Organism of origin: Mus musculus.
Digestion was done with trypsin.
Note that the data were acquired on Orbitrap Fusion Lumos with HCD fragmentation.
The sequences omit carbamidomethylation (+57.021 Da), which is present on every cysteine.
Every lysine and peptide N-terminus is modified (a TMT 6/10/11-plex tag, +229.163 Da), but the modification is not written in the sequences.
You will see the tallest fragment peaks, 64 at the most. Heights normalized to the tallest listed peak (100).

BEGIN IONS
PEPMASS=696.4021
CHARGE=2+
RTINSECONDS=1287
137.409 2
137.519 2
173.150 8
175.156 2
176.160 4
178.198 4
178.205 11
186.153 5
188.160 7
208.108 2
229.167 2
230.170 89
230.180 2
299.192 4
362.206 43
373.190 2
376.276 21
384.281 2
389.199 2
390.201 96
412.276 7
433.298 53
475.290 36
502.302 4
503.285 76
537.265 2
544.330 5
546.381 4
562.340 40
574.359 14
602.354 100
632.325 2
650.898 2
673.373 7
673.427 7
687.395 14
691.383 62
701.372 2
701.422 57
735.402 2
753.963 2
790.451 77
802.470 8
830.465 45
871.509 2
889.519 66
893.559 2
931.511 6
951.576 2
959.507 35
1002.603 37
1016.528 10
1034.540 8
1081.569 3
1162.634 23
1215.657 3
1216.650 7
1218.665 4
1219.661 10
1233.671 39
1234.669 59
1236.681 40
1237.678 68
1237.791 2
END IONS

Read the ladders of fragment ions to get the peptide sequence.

For the precursor at m/z 696.4021 in charge state 2+, the neutral mass is 1390.790 Da.

y series (read from the C-terminus; start 19.018, water plus a proton):
y1 376.276: +357.258 = K(+229.16)
y2 433.298: +57.022 = G
y3 562.340: +129.042 = E
y4 691.383: +129.043 = E
y5 790.451: +99.068 = V
y6 889.519: +99.068 = V
y7 1002.603: +113.084 = L/I
From the last y ion to the intact peptide (MH+): 389.19 = C(+57.02) with the terminal +229.16

b ions, from the N-terminus, starting at a proton (1.007):
b1 390.201: +389.194 = C(+57.02) with the terminal +229.16
b2 503.285: +113.084 = L/I
b3 602.354: +99.069 = V
b4 701.422: +99.068 = V
b5 830.465: +129.043 = E
b6 959.507: +129.042 = E
b7 1016.528: +57.021 = G
Taking water and the last b ion from MH+ leaves 357.26 = K(+229.16)

matched_peptide = CIVVEEGK; calculated_mass = 1390.790 Da. Note that the steps do not separate L from I.

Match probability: 99%
Fragment matches: 230.170 [whole tag], 362.206 [a1], 376.276 [y1], 390.201 [b1], 433.298 [y2], 475.290 [a2], 503.285 [b2], 544.330 [y3-H2O], 562.340 [y3], 574.359 [a3], 602.354 [b3], 673.373 [y4-H2O], 673.427 [a4], 687.395 [p-H2O++], 691.383 [y4], 701.422 [b4], 790.451 [y5], 802.470 [a5], 830.465 [b5], 871.509 [y6-H2O], 889.519 [y6], 931.511 [a6], 959.507 [b6], 1002.603 [y7], 1016.528 [b7]